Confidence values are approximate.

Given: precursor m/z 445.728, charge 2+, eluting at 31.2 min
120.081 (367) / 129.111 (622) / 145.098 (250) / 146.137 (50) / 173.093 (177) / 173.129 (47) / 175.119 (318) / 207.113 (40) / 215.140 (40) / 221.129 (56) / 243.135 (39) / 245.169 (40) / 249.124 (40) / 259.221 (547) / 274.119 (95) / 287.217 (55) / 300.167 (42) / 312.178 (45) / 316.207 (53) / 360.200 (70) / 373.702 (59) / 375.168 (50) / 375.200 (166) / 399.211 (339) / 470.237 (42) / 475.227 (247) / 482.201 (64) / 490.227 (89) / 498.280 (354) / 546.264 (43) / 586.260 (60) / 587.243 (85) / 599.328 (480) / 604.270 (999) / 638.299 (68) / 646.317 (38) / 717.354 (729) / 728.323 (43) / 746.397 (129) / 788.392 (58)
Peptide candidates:
1. GSFTVSHR (almost certain, 99%)
Chemical formula: C38H59N13O12; Bonds covered: 6 of 7; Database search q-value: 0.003; Precursor neutral mass: 889.441 Da; Cleavage: one end was not made by the enzyme
Annotation: 120.081 (Imm-F), 175.119 (y1), 274.119 (b3-H2O), 300.167 (y5²⁺), 312.178 (y2), 373.702 (y6²⁺), 375.168 (b4-H2O), 399.211 (y3), 498.280 (y4), 599.328 (y5), 746.397 (y6)

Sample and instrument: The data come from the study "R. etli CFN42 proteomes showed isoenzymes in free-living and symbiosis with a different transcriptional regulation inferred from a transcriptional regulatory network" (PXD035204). The specimen is from Rhizobium etli CFN 42. Recorded for this sample: strain: CFN42; material: free-living cells; setting: free-living culture; time: 6 h growth; medium: minimal medium with ammonium chloride and succinate. Proteolysis was carried out with trypsin. MS instrument: LTQ | fragmentation: HCD.